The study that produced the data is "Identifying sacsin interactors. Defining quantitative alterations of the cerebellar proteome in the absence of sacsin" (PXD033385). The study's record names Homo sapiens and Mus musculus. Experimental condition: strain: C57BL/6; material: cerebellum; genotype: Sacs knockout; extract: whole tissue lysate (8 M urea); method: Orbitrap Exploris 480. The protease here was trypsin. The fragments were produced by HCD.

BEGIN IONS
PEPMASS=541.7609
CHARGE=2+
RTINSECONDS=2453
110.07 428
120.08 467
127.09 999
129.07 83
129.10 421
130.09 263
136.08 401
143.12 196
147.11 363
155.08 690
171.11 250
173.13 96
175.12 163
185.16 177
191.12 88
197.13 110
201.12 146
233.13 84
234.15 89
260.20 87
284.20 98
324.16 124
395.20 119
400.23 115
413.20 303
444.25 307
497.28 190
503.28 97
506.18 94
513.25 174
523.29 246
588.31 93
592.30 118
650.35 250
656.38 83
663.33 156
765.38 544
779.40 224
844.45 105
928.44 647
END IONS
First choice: GPYDFDQIK
Reliability: 0.99
Mods: none | Chemical formula: C50H71N11O16 | Theoretical neutral mass: 1081.5080 Da | Mass error: -0.7 ppm | Backbone bonds with an ion: 7 of 8 | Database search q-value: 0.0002 | Observed mass: 1081.507 Da | Order taken from the database: D6-Q7
What each peak is: 127.09 = a2, 155.08 = b2, 928.44 = y7, 765.38 = y6, 120.08 = imm(F), 129.10 = y1-H2O, 136.08 = imm(Y), 147.11 = y1, 130.09 = y1-NH3, 650.35 = y5, 513.25 = y8^2, 503.28 = y4, 506.18 = int(DFDQ), 260.20 = y2